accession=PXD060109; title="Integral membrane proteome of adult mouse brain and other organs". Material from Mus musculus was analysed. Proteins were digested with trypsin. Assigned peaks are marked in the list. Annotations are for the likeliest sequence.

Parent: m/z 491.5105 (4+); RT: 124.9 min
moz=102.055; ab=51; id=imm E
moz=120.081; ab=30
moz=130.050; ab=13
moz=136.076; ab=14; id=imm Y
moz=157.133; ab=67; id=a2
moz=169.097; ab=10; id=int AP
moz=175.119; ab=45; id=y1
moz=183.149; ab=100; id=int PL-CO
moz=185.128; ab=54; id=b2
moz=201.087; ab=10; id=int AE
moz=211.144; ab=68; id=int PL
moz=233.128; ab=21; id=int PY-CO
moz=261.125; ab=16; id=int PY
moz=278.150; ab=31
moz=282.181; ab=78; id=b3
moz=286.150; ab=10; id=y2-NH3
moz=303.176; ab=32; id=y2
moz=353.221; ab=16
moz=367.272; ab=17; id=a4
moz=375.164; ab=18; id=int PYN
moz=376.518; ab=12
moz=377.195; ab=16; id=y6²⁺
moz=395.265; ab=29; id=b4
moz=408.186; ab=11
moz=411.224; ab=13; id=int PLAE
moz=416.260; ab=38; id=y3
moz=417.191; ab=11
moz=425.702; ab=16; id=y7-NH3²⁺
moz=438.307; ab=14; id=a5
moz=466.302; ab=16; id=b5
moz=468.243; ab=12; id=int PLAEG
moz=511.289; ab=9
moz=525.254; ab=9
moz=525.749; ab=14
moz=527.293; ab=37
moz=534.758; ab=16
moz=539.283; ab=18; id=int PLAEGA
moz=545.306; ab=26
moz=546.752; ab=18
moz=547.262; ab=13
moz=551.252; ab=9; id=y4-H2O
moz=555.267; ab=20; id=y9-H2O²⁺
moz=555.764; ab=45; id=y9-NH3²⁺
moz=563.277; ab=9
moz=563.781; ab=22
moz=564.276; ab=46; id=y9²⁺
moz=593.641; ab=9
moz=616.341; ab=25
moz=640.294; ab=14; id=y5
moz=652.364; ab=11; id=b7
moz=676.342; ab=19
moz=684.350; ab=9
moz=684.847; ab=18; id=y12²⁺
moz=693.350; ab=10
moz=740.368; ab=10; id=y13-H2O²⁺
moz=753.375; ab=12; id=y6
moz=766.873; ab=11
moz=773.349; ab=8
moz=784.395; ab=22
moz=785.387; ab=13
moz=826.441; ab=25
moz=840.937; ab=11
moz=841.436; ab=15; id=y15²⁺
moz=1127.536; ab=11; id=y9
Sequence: IAPLAEGALPYNLAELQR with an aluminium ion in place of three protons (+23.958 Da) (unlocalised) [90%]
Source protein: Electrogenic aspartate/glutamate antiporter SLC25A12, mitochondrial (Slc25a12, Q8BH59)
Protein positions: 292-309
Species: Mus musculus